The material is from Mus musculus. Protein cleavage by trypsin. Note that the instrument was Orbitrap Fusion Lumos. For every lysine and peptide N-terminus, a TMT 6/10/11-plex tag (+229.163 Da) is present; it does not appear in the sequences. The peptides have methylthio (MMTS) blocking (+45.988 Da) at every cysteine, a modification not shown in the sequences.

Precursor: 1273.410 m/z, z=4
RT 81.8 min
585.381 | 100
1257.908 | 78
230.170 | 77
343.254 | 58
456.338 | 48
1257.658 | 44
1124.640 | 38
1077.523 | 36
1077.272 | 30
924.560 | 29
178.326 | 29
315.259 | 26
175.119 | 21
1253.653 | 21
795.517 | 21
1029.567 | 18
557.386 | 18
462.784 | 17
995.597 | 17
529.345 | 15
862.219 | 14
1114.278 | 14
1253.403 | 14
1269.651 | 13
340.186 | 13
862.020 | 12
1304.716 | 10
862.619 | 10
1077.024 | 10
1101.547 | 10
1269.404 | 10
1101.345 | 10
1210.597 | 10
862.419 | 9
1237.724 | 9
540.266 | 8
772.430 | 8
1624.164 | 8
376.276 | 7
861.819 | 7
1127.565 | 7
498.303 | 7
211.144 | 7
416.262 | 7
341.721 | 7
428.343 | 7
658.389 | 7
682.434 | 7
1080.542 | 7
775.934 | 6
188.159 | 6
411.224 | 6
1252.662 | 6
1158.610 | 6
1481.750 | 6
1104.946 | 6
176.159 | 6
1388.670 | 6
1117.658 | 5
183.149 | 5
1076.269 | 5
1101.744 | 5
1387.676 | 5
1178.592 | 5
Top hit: LLEPLEAEIQQGVNLKEEDFNKDM[Oxidation]SEDNEGTVNELLQR (0.99)
Mods: oxidation on M24 | Formula: C210[13C]12H360N53[15N]3O77S | Theoretical neutral mass: 5089.6010 Da | Matched intensity: 55% | Backbone bonds with an ion: 19 of 37 | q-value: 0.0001 | Protein's organism: Mus musculus | Precursor neutral mass: 5089.611 Da | Order not fixed by the main ion series: Q10-K16, E17-D23, M24-E26, D27-N28, G30-V32, L36-Q37
Ion assignments:
y(1) 175.12
internal PL-CO 183.15
internal PL 211.14
intact tag 230.17
a(1) 315.26
internal LEP 340.19
b(1) 343.25
internal PLEA 411.22
y(3) 416.26
a(2) 428.34
b(2) 456.34
y(4) 529.35
internal PLEAE 540.27
a(3) 557.39
b(3) 585.38
y(5) 658.39
b(4) 682.43
y(6) 772.43
b(5) 795.52
b(6) 924.56
b(7) 995.60
y(9) 1029.57
b(23)³⁺ 1114.28
b(16)²⁺ 1117.66
b(8) 1124.64
y(10) 1158.61
b(9) 1237.72
y(12) 1387.68
y(12) M+1 1388.67